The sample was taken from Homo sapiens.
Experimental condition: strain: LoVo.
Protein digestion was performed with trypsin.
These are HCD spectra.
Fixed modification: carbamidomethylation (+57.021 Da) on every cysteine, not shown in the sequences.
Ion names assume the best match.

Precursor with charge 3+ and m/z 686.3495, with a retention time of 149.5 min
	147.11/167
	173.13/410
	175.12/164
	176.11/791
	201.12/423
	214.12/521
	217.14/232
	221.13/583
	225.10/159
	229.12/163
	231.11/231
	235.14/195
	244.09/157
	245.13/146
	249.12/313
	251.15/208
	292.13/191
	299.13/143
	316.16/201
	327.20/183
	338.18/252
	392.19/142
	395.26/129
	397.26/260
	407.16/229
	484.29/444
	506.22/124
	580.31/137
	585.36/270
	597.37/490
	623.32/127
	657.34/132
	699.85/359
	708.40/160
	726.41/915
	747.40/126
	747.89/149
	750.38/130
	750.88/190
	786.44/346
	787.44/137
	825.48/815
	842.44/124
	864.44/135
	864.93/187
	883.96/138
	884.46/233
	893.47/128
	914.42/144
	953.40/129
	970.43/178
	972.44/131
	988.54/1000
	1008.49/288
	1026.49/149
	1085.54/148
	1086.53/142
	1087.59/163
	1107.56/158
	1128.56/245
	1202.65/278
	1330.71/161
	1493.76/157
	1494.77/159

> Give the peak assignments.
147.11 y1, 397.26 y3, 484.29 y4, 597.37 y5, 726.41 y6, 825.48 y7, 988.54 y8, 1202.65 y10, 1330.71 y11, 1493.76 y12, 747.40 y12 2+, 292.13 b2, 970.43 b8, 708.40 y6-H2O, 657.34 y11-NH3 2+, 953.40 b8-NH3, 338.18 internal LSH, 407.16 internal YQD, 506.22 internal YQDV, 1494.77 y12 isotope

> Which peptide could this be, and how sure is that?
[+43.0058]-FTSGKYQDVYVELSHIK
How sure: 99%